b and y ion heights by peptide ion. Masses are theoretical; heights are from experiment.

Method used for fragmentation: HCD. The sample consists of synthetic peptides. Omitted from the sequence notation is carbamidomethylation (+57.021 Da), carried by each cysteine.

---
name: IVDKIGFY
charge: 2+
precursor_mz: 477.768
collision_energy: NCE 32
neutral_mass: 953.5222
MZ: [182.081, 213.160, 329.150, 456.282, 499.255, 626.387, 627.350, 742.377, 841.445]
int: [100, 15, 10, 20, 10, 4, 11, 70, 40]
annotation: ["y1", "b2", "y2", "b4", "y4", "b6", "y5", "y6", "y7"]

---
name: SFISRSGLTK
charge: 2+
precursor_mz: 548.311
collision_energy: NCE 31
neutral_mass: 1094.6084
MZ: [147.113, 235.108, 248.160, 431.261, 504.795, 505.298, 591.325, 735.378, 748.431, 848.462, 861.515, 949.510]
int: [50, 57, 43, 43, 29, 14, 7, 21, 79, 79, 100, 50]
annotation: ["y1", "b2", "y2", "y8++", "y9++", "y5", "b5", "b7", "y7", "b8", "y8", "b9"]

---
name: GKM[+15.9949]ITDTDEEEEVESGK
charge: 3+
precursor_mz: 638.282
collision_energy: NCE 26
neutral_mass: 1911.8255
MZ: [147.113, 186.124, 204.134, 260.142, 291.166, 324.664, 331.663, 333.159, 382.186, 389.185, 420.209, 439.700, 446.243, 453.706, 504.221, 518.227, 519.277, 547.291, 568.742, 575.741, 626.265, 633.264, 648.320, 662.318, 683.778, 697.785, 734.302, 747.319, 763.365, 777.362, 811.841, 855.357, 878.392, 906.405, 1007.435, 1035.448, 1136.478, 1150.475, 1265.520, 1394.563]
int: [3, 11, 14, 2, 51, 2, 3, 5, 8, 4, 58, 24, 30, 5, 21, 5, 63, 21, 23, 3, 12, 16, 74, 22, 5, 16, 4, 7, 14, 100, 3, 2, 34, 58, 29, 19, 17, 7, 5, 3]
annotation: ["y1", "b2", "y2", "y5++", "y3", "y6++", "b6++", "b3", "b7++", "y7++", "y4", "b8++", "b4", "y8++", "b9++", "y9++", "y5", "b5", "b10++", "y10++", "y11++", "b11++", "y6", "b6", "y12++", "b12++", "y13++", "b13++", "b7", "y7", "b14++", "b15++", "b8", "y8", "b9", "y9", "b10", "y10", "b11", "b12"]

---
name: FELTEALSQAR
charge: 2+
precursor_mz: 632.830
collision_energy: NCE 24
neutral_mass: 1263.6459
MZ: [175.119, 246.156, 277.118, 374.215, 387.709, 390.202, 438.233, 461.247, 491.250, 494.775, 559.296, 574.331, 620.293, 645.368, 691.330, 774.410, 804.414, 875.458, 891.446, 988.542, 1117.585]
int: [4, 8, 100, 9, 1, 24, 2, 45, 13, 17, 2, 35, 7, 53, 9, 52, 5, 74, 1, 64, 4]
annotation: ["y1", "y2", "b2", "y3", "y7++", "b3", "y8++", "y4", "b4", "y9++", "y10++", "y5", "b5", "y6", "b6", "y7", "b7", "y8", "b8", "y9", "y10"]